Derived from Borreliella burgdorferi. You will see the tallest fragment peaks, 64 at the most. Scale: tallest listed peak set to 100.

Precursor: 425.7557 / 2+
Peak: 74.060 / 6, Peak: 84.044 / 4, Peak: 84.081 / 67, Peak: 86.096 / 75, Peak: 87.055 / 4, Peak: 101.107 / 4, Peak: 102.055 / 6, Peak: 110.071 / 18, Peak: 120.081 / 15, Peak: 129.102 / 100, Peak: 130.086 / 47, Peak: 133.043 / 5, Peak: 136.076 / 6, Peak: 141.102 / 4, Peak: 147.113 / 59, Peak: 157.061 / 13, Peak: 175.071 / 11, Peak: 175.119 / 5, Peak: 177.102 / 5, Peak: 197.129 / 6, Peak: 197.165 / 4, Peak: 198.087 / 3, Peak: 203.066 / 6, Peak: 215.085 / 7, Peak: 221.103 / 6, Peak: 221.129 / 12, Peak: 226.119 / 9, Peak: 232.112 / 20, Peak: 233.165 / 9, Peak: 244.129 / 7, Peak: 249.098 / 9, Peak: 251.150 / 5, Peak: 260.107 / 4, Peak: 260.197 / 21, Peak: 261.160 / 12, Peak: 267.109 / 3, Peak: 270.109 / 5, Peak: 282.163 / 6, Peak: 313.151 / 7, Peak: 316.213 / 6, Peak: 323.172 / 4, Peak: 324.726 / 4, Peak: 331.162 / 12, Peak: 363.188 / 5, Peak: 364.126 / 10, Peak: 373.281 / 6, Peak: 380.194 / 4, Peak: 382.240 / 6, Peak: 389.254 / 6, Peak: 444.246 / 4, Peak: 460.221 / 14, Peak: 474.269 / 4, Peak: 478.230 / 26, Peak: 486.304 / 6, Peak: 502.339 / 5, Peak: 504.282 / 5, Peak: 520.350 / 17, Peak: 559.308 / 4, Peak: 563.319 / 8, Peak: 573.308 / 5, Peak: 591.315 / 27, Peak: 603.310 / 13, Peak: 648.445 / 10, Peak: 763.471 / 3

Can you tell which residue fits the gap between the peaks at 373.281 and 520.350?
A gap of 147.069 fits phenylalanine (F), residue mass 147.068.

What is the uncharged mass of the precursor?
Subtract 1.00728 from the m/z and multiply the result by 2: 849.497 Da.

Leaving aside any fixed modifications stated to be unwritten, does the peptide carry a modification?
The answer is yes: deamidation on N2.

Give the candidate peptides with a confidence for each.
SN[Deamidated]KFIIK 99%

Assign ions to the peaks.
[(84.081, "imm(K-NH3)"), (86.096, "imm(L/I)"), (101.107, "imm(K)"), (120.081, "imm(F)"), (129.102, "y1-H2O"), (130.086, "y1-NH3"), (147.113, "y1"), (175.071, "a2"), (203.066, "b2"), (233.165, "internal-FI-CO"), (244.129, "internal-N[Deamidated]K"), (260.197, "y2"), (261.160, "internal-FI"), (313.151, "b3-H2O"), (316.213, "y5-NH3++"), (324.726, "y5++"), (331.162, "b3"), (373.281, "y3"), (382.240, "y6++"), (389.254, "internal-KFI"), (460.221, "b4-H2O"), (478.230, "b4"), (502.339, "y4-H2O"), (504.282, "internal-N[Deamidated]KFI"), (520.350, "y4"), (563.319, "a5"), (573.308, "b5-H2O"), (591.315, "b5"), (648.445, "y5"), (763.471, "y6")]

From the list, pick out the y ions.
y1, y2, y3, y4, y5 and y6.

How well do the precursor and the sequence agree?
+1.0 ppm, based on a calculated m/z of 425.7553.

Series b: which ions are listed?
b2, b3, b4 and b5.